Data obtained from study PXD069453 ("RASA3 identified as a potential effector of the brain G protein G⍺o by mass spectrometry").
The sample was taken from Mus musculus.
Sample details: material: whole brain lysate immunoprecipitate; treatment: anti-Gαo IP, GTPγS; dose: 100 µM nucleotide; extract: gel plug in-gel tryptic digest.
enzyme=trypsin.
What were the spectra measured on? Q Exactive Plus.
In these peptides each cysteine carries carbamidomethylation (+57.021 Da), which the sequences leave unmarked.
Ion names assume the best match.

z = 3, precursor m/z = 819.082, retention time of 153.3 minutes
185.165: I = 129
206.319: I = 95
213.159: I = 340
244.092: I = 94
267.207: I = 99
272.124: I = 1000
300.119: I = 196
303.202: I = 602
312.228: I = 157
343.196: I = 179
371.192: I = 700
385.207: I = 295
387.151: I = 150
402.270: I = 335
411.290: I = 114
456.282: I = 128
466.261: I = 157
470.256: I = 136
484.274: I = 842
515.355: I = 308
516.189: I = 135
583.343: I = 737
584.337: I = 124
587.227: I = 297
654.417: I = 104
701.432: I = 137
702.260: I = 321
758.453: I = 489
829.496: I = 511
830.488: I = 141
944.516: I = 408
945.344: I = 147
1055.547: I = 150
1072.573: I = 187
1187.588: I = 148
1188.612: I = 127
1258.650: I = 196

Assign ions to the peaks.
y(3) at 303.20, y(4) at 402.27, y(5) at 515.36, y(6) at 701.43, y(7) at 758.45, y(8) at 829.50, y(9) at 944.52, y(10) at 1072.57, y(11) at 1187.59, y(12) at 1258.65, b(3) at 272.12, b(4) at 371.19, b(5) at 484.27, b(6) at 583.34, y(10)-NH3 at 1055.55, b(5)-H2O at 466.26, a(4) at 343.20, a(5) at 456.28, VL-CO internal at 185.17, VL internal at 213.16, DQ internal at 244.09, PSD internal at 300.12, VVL internal at 312.23, PSDS internal at 387.15, PSDSE internal at 516.19, PSDSEA internal at 587.23

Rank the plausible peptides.
1. GDVVLVVPSDSEADQDAGWLVGVK	0.99

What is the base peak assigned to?
It is b(3) at m/z 272.124: the first 3 residues (GDV), charge 1+.

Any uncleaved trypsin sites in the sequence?
It has none.

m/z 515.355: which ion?
The ion y(5) accounts for m/z 515.355: the last 5 residues (LVGVK), charge 1+.

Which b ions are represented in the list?
b3, b4, b5 and b6.